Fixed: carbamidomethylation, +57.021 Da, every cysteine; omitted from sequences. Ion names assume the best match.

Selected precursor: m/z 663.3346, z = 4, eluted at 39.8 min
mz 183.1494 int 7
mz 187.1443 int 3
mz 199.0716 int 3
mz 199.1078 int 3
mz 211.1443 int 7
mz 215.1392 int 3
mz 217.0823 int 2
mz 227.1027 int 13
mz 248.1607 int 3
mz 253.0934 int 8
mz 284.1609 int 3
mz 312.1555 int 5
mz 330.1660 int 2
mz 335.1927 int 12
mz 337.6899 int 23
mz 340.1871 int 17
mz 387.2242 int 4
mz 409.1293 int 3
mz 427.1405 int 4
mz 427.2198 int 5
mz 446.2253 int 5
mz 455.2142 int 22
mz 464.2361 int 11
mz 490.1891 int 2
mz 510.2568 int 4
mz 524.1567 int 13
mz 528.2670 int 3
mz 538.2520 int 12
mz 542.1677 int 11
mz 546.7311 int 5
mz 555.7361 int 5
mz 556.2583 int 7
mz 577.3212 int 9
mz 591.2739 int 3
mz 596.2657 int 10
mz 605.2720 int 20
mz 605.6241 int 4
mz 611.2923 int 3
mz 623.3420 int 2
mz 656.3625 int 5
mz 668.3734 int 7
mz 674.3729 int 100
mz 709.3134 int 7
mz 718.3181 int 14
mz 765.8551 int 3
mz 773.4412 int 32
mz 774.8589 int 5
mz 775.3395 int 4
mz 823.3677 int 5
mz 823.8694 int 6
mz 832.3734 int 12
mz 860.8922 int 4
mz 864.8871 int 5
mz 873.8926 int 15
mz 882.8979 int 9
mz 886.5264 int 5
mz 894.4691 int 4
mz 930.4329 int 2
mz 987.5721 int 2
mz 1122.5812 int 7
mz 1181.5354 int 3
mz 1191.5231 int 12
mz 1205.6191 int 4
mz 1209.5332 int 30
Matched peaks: 248.1607 (y2), 335.1927 (y3), 464.2361 (y4), 577.3212 (y5), 674.3729 (y6), 337.6899 (y6^2), 773.4412 (y7), 387.2242 (y7^2), 886.5264 (y8), 987.5721 (y9), 427.1405 (b3), 542.1677 (b4), 555.7361 (b9^2), 1209.5332 (b10), 605.2720 (b10^2), 718.3181 (b12^2), 774.8589 (b13^2), 832.3734 (b14^2), 882.8979 (b15^2), 446.2253 (y4-H2O), 656.3625 (y6-H2O), 409.1293 (b3-H2O), 524.1567 (b4-H2O), 490.1891 (b8-H2O^2), 546.7311 (b9-H2O^2), 1191.5231 (b10-H2O), 596.2657 (b10-H2O^2), 709.3134 (b12-H2O^2), 765.8551 (b13-H2O^2), 823.3677 (b14-H2O^2), 873.8926 (b15-H2O^2), 930.4329 (b16-H2O^2), 1181.5354 (a10), 183.1494 (int(PL-CO)), 187.1443 (int(TI-CO)), 199.0716 (int(DT-H2O)), 199.1078 (int(PE-CO)), 211.1443 (int(PL)), 215.1392 (int(TI)), 217.0823 (int(DT)), 227.1027 (int(PE)), 253.0934 (int(HD)), 312.1555 (int(LDT-H2O)), 330.1660 (int(LDT)), 340.1871 (int(PEL)), 427.2198 (int(PLES)), 455.2142 (int(PELD)), 528.2670 (int(PLEST)), 556.2583 (int(PELDT)), 668.3734 (int(PSDRLV)), 823.8694 (b14-H2O^2 13C)
Putative peptide: ECHDPSDRLVPELDTIVPLESTK, 99%
PTMs: only the fixed ones
Molecular formula: C113H184N30O41S
Calculated monoisotopic mass: 2649.2956 Da
Precursor error: +5.2 ppm
Matched intensity: 90%
Observed mass: 2649.309 Da
Order taken from the database: E1-H3, P5-L9, P11-E12, T22-K23

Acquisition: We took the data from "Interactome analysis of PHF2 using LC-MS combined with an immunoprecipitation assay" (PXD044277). Species: Homo sapiens. Conditions of this sample: strain: HepG2; material: cells; genotype: overexpression of Flag/SBP-tagged PHF2; extract: streptavidin affinity pull-down; treatment: bait: Flag/SBP-PHF2. The sample was digested using trypsin. Instrument and fragmentation method: Q Exactive, HCD.